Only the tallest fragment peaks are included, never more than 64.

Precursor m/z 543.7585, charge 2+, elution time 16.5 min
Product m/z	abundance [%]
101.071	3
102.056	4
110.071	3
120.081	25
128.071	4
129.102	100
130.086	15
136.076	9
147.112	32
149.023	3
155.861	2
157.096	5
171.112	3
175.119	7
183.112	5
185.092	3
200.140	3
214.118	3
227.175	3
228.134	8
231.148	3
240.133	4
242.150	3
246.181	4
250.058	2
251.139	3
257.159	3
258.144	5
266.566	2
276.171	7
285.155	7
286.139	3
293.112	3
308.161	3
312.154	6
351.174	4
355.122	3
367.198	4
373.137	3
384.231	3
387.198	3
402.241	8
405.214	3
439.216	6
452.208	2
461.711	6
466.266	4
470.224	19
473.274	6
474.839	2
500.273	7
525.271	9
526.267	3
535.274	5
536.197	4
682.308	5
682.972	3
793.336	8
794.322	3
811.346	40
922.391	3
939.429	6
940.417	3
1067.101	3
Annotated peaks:
147.11	y1
439.22	y3
682.31	y5
811.35	y6
939.43	y7
470.22	y7++
276.17	b2
405.21	b3
940.42	b7
129.10	y1-H2O
130.09	y1-NH3
258.14	y2-H2O
461.71	y7-NH3++
387.20	b3-H2O
922.39	b7-H2O
293.11	internal-EY
355.12	internal-ENE-H2O
373.14	internal-ENE
536.20	internal-ENEY
102.06	imm(E)
120.08	imm(F)
136.08	imm(Y)
Leading candidate: FKENEYEK (very strong)
Molecular formula: C49H71N11O17
Monoisotopic mass: 1085.5029 Da
Share of listed intensity explained: 64%
Cleavages seen: 5 of 7
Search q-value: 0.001
Protein: Beta-catenin-like protein 1 N-terminal domain-containing protein (AXG93_2255s1250, A0A176W914)
Taxon: Marchantia polymorpha

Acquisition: The sample was prepared from Marchantia polymorpha. Experimental condition: run type: fraction series; material: thallus with rhizoids; pooled conditions: Tak-1, Tak-2, Mpfer-1, Mpmri-1; extract: strong cation exchange fractionation; fraction: SCX fraction 7. Enzymatic digestion was performed using trypsin. The instrument in this experiment was Q Exactive Plus; ions were fragmented by HCD.